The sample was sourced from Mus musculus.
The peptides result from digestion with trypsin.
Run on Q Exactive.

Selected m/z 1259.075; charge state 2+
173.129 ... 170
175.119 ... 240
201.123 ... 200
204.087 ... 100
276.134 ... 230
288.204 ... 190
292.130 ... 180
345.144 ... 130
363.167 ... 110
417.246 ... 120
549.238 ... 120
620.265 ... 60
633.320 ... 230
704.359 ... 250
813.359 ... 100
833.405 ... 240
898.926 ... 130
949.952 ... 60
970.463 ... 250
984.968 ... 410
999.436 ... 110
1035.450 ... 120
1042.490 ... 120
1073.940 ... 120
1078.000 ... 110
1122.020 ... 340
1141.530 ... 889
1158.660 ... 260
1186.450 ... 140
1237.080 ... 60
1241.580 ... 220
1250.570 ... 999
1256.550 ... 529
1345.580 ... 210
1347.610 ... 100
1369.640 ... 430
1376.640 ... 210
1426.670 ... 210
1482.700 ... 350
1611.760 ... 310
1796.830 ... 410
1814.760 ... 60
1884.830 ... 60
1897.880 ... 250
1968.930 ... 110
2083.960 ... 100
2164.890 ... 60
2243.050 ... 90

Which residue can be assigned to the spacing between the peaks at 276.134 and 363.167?
Observed 87.033, residue mass 87.032, matched to serine (S).

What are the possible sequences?
FQSADATGQELLDGNHEASEEIR (99%)

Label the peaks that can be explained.
175.119: y1+, 288.204: y2+, 417.246: y3+, 633.320: y5+, 704.359: y6+, 833.405: y7+, 970.463: y8+, 1141.530: y10+, 1256.550: y11+, 1369.640: y12+, 1482.700: y13+, 1611.760: y14+, 1796.830: y16+, 898.926: y16++, 1897.880: y17+, 1968.930: y18+, 984.968: y18++, 2083.960: y19+, 1042.490: y19++, 1078.000: y20++, 276.134: b2+, 363.167: b3+, 549.238: b5+, 620.265: b6+, 1035.450: b10+, 1376.640: b13+, 1884.830: b18+, 1250.570: p-NH3++, 345.144: int(SADA)

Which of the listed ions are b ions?
b2, b3, b5, b6, b10, b13 and b18.

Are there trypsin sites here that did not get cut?
The peptide contains none.

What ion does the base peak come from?
The peak at m/z 1250.570 is assigned to p-NH3++, which represents the whole peptide after loss of ammonia.

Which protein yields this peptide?
Spectrin alpha chain, erythrocytic 1 (Spta1, P08032), residues 424 to 446.